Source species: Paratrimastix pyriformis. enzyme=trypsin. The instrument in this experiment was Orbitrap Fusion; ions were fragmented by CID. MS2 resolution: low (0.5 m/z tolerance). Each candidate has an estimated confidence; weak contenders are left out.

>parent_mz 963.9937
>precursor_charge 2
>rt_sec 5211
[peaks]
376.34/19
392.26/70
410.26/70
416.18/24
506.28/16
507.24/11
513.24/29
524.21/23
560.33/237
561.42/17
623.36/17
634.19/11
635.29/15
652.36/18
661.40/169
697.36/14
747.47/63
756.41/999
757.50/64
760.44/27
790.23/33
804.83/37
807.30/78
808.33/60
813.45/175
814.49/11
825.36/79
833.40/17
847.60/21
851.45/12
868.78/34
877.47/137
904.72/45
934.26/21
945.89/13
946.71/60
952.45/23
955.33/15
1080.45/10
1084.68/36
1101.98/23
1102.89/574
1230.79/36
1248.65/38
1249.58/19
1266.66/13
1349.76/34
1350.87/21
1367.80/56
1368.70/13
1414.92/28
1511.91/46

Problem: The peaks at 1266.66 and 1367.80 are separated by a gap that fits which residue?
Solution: The interval measures 101.14 and matches threonine (T), residue mass 101.05.

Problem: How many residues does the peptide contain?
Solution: The peptide has 16 residues.

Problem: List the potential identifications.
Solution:
* (ac)-MQNPPSQPTGSVTPSK(tmt) [near certain]

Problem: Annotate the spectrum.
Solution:
376.34  y1
560.33  y3
661.40  y4
760.44  y5
847.60  y6
904.72  y7
1102.89  y9
1230.79  y10
1414.92  y12
1511.91  y13
756.41  y13 2+
813.45  y14 2+
877.47  y15 2+
416.18  b3
513.24  b4
825.36  b7
1266.66  b12
1367.80  b13
1084.68  y9-H2O
807.30  b7-H2O
1248.65  b12-H2O
1349.76  b13-H2O
561.42  y3 M+1
1350.87  b13-H2O M+1
1368.70  b13 M+1

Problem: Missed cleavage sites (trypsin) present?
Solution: None.